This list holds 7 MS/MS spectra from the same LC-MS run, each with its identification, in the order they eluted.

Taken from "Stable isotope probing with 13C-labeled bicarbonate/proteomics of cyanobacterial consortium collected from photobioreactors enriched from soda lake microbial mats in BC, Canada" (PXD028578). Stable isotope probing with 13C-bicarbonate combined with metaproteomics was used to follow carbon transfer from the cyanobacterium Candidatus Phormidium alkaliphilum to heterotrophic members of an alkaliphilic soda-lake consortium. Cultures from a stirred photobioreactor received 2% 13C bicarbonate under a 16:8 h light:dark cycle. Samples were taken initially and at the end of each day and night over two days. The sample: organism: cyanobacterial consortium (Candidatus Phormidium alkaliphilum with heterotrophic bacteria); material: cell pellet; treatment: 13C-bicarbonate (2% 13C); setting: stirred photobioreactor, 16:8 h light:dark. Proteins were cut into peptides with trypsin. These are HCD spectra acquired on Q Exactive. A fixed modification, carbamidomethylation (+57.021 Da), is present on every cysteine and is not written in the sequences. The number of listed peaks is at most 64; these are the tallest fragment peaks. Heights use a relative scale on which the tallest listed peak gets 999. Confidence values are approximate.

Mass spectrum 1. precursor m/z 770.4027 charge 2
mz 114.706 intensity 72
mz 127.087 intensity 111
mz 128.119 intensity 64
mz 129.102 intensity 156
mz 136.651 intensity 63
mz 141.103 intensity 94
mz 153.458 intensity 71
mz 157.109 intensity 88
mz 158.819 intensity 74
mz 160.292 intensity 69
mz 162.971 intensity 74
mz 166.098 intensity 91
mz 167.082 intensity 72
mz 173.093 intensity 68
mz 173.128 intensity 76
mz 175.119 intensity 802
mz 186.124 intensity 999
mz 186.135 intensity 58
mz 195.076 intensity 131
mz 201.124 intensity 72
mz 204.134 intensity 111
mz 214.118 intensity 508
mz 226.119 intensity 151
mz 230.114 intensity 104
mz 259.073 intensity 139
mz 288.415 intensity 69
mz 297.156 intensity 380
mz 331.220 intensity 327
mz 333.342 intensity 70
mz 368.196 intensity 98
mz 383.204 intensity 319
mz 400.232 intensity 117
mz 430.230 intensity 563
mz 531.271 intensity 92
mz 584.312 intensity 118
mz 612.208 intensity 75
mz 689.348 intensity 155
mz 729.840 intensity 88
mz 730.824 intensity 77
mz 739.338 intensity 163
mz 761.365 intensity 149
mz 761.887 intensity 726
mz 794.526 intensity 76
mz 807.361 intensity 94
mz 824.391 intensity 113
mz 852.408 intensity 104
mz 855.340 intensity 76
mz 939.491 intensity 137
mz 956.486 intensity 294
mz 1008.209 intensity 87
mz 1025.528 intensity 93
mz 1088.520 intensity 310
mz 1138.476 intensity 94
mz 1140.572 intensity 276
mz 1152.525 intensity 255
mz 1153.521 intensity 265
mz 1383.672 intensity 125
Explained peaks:
* 157.109 = y1-H2O
* 175.119 = y1
* 186.135 = a2
* 226.119 = PGA internal
* 383.204 = y4-NH3
* 400.232 = y4
* 584.312 = b6
* 761.887 = precursor-NH3++
* 939.491 = b9
* 956.486 = y9
* 1140.572 = b11
* 1383.672 = y14
Interpretation: RGAGIENQLSNPGAR, 0.90
Molecular formula: C62H106N24O22
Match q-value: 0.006

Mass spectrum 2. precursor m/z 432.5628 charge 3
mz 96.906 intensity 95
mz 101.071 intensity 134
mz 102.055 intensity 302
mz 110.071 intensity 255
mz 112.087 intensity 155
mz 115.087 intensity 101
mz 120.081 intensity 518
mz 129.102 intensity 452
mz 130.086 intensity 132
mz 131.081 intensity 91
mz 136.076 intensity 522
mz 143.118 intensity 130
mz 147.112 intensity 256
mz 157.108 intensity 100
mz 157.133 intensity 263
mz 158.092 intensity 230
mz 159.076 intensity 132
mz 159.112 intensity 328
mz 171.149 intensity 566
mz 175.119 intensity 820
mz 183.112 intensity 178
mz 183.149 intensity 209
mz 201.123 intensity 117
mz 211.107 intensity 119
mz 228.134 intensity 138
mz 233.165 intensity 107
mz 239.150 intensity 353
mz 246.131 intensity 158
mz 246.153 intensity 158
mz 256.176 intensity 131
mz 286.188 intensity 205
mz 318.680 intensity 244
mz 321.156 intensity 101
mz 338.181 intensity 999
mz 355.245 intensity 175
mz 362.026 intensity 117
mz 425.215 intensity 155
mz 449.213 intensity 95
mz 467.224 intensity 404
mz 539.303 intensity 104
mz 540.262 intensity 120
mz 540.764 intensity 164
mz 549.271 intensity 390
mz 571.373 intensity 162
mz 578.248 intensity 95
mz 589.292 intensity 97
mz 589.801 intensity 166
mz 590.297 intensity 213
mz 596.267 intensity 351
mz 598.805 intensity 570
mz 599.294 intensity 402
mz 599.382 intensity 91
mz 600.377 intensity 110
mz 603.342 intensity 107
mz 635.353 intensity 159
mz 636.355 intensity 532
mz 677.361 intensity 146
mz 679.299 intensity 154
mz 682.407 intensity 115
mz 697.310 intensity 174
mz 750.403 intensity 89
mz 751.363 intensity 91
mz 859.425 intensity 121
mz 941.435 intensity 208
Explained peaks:
* 102.055 = imm(E)
* 112.087 = imm(R-NH3)
* 120.081 = imm(F)
* 136.076 = imm(Y)
* 157.108 = y1-H2O
* 158.092 = y1-NH3
* 171.149 = a2
* 175.119 = y1
* 256.176 = VR internal
* 321.156 = y2-NH3
* 338.181 = y2
* 355.245 = b3
* 449.213 = y3-H2O
* 467.224 = y3
* 540.262 = y8-H2O++
* 540.764 = y8-NH3++
* 549.271 = y8++
* 589.801 = y9-H2O++
* 590.297 = y9-NH3++
* 596.267 = y4
* 598.805 = y9++
* 679.299 = y5-H2O
* 682.407 = b6-H2O
* 697.310 = y5
* 941.435 = y7
Interpretation: VVRPFTEEYR, 0.99
Molecular formula: C59H90N16O17
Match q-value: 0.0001

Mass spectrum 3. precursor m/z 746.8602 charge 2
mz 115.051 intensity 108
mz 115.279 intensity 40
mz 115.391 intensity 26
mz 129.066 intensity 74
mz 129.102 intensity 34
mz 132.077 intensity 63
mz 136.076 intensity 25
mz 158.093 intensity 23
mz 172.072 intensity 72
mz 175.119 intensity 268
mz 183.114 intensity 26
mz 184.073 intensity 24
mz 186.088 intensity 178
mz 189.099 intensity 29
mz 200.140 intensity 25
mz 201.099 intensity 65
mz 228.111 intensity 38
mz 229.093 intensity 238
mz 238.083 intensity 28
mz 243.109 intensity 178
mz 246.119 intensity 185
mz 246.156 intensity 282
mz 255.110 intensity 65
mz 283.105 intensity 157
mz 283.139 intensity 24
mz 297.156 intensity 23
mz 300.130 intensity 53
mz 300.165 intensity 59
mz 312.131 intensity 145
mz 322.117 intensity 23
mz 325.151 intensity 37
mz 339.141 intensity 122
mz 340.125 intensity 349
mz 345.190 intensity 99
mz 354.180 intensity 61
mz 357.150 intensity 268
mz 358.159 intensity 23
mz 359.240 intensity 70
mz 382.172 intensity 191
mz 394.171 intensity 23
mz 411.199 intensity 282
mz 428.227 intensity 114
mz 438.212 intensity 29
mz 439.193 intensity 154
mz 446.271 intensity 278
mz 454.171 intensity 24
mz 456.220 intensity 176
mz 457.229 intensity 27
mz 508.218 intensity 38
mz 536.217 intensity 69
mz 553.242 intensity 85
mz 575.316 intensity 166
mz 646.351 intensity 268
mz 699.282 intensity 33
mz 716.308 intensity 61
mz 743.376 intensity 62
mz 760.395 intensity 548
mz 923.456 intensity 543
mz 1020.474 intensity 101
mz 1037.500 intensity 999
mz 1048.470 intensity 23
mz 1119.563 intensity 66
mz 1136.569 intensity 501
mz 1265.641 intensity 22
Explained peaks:
* 115.051 = b2
* 136.076 = imm(Y)
* 158.093 = y1-NH3
* 172.072 = b3
* 175.119 = y1
* 186.088 = GQ internal
* 201.099 = a4
* 229.093 = b4
* 243.109 = GGQ internal
* 246.156 = y2
* 300.130 = GGGQ internal
* 339.141 = b5-H2O
* 340.125 = b5-NH3
* 357.150 = b5
* 359.240 = y3
* 428.227 = a6
* 438.212 = b6-H2O
* 439.193 = b6-NH3
* 446.271 = y4
* 456.220 = b6
* 553.242 = b7-NH3
* 575.316 = y5
* 646.351 = y6
* 760.395 = y7
* 923.456 = y8
* 1020.474 = y9-NH3
* 1037.500 = y9
* 1136.569 = y10
Interpretation: GGGGQVNYNAESIAR, 0.99
Molecular formula: C61H97N21O23
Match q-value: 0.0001

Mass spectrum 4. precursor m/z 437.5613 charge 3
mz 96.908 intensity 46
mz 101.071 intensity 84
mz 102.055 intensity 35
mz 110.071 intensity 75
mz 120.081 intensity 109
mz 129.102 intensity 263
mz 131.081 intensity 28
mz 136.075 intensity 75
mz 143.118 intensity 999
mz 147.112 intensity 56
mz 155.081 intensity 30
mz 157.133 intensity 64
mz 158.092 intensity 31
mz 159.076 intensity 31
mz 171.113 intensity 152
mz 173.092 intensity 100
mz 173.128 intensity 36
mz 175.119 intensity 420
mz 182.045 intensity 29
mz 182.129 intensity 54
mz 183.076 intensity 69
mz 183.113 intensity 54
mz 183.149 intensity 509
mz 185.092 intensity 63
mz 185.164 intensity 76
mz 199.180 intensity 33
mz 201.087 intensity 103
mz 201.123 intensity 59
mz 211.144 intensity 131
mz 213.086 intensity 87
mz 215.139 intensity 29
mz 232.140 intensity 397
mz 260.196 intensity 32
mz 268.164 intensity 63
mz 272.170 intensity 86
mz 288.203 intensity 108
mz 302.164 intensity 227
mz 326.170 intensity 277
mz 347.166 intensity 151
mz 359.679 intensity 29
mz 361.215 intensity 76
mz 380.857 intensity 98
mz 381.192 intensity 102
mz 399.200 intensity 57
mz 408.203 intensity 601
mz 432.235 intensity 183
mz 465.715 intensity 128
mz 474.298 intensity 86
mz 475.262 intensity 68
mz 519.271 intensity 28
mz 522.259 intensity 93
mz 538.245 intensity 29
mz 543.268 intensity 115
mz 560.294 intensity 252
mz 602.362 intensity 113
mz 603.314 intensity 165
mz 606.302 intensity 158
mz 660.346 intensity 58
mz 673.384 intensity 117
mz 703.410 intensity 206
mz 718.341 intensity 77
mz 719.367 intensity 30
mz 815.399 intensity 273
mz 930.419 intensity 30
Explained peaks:
* 143.118 = a2
* 158.092 = y1-NH3
* 171.113 = b2
* 175.119 = y1
* 183.149 = IP-CO internal
* 185.092 = DP-CO internal
* 211.144 = IP internal
* 213.086 = DP internal
* 232.140 = y2
* 268.164 = b3
* 302.164 = y6++
* 326.170 = PLD internal
* 347.166 = y3
* 359.679 = y7++
* 380.857 = y11+++
* 381.192 = y11+++ isotope
* 399.200 = y8-H2O++
* 408.203 = y8++
* 465.715 = y9++
* 475.262 = y4
* 522.259 = y10++
* 538.245 = PLDPD internal
* 603.314 = y6
* 718.341 = y7
* 815.399 = y8
* 930.419 = y9
Interpretation: GIPLDPDGAKDGR, 0.99
Molecular formula: C55H91N17O20
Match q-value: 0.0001

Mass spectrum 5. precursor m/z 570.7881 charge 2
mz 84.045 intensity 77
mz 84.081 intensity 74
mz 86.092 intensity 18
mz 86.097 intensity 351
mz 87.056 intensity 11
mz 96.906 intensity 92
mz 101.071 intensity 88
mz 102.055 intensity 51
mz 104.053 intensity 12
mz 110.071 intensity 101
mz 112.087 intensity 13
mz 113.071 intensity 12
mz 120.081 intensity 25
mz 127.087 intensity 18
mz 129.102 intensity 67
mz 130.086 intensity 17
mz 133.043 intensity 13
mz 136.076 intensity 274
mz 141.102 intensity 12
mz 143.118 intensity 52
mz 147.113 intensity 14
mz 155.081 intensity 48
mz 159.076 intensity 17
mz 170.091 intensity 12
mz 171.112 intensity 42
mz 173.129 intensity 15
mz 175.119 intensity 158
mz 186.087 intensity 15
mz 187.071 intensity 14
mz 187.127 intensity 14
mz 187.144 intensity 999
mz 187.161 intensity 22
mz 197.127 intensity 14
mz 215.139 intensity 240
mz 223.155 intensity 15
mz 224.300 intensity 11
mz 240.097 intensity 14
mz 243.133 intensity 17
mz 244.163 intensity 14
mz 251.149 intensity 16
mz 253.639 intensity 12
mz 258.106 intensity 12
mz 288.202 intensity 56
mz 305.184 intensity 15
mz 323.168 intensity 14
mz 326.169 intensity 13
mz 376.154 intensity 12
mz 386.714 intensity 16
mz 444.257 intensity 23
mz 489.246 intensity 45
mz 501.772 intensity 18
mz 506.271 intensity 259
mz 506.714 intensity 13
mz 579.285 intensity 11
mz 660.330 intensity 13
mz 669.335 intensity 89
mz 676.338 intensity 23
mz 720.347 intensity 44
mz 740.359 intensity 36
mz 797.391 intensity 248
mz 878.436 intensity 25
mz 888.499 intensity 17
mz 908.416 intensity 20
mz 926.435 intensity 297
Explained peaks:
* 84.045 = imm(E-H2O)
* 86.097 = imm(L/I)
* 102.055 = imm(E)
* 112.087 = imm(R-NH3)
* 136.076 = imm(Y)
* 159.076 = EG-CO internal
* 175.119 = y1
* 187.071 = EG internal
* 187.144 = a2
* 197.127 = b2-H2O
* 215.139 = b2
* 240.097 = EGA-H2O internal
* 243.133 = LE internal
* 258.106 = EGA internal
* 326.169 = b3-H2O
* 489.246 = y4-NH3
* 506.271 = y4
* 669.335 = y5
* 797.391 = y7
* 908.416 = y8-H2O
* 926.435 = y8
Interpretation: TLEGAYPAYR, 0.99
Molecular formula: C52H77N13O16
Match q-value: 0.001

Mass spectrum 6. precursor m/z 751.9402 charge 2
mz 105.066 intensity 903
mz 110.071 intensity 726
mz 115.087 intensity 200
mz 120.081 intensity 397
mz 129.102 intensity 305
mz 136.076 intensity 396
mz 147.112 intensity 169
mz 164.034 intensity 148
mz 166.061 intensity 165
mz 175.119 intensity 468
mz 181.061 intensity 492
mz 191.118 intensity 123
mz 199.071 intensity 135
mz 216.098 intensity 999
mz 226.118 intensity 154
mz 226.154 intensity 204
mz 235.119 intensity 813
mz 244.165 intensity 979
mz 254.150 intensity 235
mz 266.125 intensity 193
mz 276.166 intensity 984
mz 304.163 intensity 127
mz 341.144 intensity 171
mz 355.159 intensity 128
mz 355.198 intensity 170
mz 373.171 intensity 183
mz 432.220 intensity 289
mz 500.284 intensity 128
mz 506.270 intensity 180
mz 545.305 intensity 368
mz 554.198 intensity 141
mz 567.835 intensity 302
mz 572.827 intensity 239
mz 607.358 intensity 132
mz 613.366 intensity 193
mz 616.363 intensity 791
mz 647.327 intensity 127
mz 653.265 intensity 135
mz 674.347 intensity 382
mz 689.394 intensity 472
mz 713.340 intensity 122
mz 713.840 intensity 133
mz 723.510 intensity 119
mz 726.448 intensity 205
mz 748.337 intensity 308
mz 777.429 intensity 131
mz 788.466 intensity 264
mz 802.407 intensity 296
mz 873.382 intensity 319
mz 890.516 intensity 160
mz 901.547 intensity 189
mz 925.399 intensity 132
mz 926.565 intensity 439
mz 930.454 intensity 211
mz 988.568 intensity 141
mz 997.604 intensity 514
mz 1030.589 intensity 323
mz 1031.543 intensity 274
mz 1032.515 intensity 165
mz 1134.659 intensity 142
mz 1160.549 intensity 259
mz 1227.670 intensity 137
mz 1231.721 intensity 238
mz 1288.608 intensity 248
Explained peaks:
* 110.071 = imm(H)
* 129.102 = y1-H2O
* 147.112 = y1
* 226.154 = y2-H2O
* 244.165 = y2
* 254.150 = b3-H2O
* 355.198 = y3-NH3
* 500.284 = y4
* 506.270 = b5
* 567.835 = y10++
* 607.358 = y11-H2O++
* 613.366 = y5
* 616.363 = y11++
* 726.448 = y6
* 777.429 = b8
* 890.516 = b9
* 926.565 = y8
* 997.604 = y9
* 1134.659 = y10
* 1231.721 = y11
Interpretation: ASLPHASIILQQPK, 0.99
Molecular formula: C68H115N19O19
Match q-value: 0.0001

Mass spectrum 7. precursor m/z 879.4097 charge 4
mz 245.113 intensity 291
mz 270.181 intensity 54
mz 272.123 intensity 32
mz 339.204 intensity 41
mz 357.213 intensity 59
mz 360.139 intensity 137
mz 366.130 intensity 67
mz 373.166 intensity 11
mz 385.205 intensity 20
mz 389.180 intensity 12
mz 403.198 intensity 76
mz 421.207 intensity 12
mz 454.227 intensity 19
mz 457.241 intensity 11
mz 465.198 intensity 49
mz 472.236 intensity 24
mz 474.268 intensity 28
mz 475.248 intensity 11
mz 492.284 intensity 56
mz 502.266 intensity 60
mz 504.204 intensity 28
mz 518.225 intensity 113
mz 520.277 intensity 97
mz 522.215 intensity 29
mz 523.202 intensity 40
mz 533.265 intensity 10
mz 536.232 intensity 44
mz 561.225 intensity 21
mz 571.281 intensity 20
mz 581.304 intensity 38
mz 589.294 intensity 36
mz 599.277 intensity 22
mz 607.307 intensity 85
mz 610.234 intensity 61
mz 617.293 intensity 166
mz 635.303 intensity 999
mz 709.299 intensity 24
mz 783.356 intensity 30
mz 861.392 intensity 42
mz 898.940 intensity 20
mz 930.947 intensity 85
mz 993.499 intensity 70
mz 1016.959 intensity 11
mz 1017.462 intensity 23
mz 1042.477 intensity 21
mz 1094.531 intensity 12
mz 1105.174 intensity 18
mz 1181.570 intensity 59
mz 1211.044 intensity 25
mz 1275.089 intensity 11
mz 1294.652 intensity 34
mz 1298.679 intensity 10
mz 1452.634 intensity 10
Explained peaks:
* 272.123 = b3-H2O
* 373.166 = b4-H2O
* 581.304 = y5
* 783.356 = y7
* 930.947 = y17++
* 993.499 = y9
* 1016.959 = y19++
* 1017.462 = y19++ isotope
* 1042.477 = b19++
* 1094.531 = b10
* 1181.570 = y11
* 1211.044 = b22++
* 1275.089 = y23++
* 1294.652 = y12
Interpretation: TTSTSNQM[Oxidation]VKPYQGDPQM[Oxidation]GHLSTPISDSAFTR, 0.90
Molecular formula: C147H232N42O54S2
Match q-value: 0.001